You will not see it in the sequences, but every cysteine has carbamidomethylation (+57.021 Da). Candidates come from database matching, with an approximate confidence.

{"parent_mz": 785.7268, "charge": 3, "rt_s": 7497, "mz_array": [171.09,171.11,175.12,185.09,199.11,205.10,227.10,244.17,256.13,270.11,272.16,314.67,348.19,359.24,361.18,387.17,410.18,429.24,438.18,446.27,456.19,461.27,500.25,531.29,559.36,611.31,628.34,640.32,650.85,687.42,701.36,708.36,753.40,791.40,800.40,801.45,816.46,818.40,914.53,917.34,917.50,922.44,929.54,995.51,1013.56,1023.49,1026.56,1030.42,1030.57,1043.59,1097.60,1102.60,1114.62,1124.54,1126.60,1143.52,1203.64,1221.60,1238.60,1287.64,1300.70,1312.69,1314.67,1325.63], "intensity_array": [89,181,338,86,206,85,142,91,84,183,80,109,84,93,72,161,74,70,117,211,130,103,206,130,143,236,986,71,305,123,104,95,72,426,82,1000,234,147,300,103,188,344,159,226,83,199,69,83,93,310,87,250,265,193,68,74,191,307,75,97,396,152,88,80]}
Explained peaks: [(175.12, "y(1) +R"), (361.18, "y(3) +AD"), (531.29, "y(5) +GI"), (628.34, "y(6) +P"), (314.67, "y(6)(2+)"), (791.40, "y(7) +Y"), (922.44, "y(8) +M"), (1023.49, "y(9) +T"), (171.11, "b(1) +[Acetyl]-K"), (1026.56, "b(9)-H2O"), (1314.67, "b(13)-H2O"), (708.36, "b(14)-H2O(2+)")]
Proposed peptide: [Acetyl]-KDLFANTVLSGGSTMYPGIADR (long shot)
Measured neutral mass: 2354.159 Da

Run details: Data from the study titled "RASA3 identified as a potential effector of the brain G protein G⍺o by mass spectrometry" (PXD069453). The origin of the sample is Mus musculus. The sample: material: whole brain lysate immunoprecipitate; treatment: anti-Gαo IP, GDP; dose: 100 µM nucleotide; extract: gel plug in-gel tryptic digest. Enzyme: trypsin. These spectra were measured on Q Exactive Plus.